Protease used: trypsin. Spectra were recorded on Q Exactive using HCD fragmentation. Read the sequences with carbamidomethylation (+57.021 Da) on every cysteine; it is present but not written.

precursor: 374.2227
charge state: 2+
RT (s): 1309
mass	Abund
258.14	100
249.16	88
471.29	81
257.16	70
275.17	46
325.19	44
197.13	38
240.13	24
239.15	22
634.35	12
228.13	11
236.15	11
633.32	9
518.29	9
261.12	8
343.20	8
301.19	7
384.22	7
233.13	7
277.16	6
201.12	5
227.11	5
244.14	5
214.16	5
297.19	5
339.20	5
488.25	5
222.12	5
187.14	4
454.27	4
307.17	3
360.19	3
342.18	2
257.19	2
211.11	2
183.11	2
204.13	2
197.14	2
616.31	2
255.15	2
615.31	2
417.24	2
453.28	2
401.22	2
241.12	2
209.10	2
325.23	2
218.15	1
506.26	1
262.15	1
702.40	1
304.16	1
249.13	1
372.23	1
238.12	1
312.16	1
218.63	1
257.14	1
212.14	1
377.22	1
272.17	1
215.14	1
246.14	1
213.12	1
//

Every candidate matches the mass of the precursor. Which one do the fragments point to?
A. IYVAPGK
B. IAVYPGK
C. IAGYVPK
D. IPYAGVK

A, peptide IYVAPGK.

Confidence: very high
Fragment ions: {"204.13": "y2", "301.19": "y3", "372.23": "y4", "471.29": "y5", "236.15": "y5++", "634.35": "y6", "277.16": "b2", "454.27": "y5-NH3", "249.16": "a2", "325.19": "VAPG internal"}